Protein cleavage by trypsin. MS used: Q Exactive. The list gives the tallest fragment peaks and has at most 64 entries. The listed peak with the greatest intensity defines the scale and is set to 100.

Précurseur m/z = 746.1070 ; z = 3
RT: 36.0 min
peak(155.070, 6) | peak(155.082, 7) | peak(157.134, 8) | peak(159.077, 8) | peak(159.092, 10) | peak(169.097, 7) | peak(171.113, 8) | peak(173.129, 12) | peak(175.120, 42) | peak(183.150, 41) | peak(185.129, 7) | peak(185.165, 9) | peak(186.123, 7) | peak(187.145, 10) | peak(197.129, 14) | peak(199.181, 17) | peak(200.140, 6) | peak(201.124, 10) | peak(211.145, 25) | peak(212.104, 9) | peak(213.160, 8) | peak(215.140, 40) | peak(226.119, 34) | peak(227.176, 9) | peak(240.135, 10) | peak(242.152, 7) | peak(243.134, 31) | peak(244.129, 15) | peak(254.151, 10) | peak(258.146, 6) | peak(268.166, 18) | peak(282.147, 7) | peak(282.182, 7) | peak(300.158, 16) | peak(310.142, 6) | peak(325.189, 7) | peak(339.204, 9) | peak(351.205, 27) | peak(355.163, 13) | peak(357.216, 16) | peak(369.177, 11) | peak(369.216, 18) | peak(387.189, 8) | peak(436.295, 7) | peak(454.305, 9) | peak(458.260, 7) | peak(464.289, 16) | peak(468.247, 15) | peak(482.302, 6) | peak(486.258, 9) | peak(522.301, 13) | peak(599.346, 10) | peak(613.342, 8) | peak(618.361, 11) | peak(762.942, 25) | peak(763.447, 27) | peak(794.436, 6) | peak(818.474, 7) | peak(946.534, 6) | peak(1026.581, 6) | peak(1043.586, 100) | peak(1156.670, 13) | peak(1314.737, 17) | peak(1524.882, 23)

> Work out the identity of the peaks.
y9 1043.586
y1 175.120
internal-IP-CO 183.150
a2 215.140
internal-PQ 226.119
b2 243.134
y14²⁺ M+1 763.447
y14²⁺ 762.942
internal-IP 211.145
y14 1524.882
internal-PLGT 369.216
internal-PLG 268.166
y12 1314.737
internal-LI-CO 199.181
b3 300.158
y6-H2O²⁺ 357.216
internal-GSV 244.129
b5-H2O 468.247
y9²⁺ 522.301
y10 1156.670
internal-SL-CO 173.129
y5 618.361
b4-H2O 369.177
b6 599.346
internal-SL 201.124
b5 486.258
internal-VL-CO 185.165
internal-LPQ 339.204
internal-LI 227.176
internal-VL 213.160
b4 387.189
internal-LG 171.113
internal-GT 159.077
b3-H2O 282.147
a5 458.260
y7 818.474
internal-PLGTL 482.302
y8 946.534

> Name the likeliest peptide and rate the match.
LEGSVLIPLGTLPQSLSKLDR
Reliability: confident

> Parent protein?
Putative Thiosulfate sulfurtransferase GlpE (NITMOv2_4164, A0A0K2GI61), residues 36 to 56.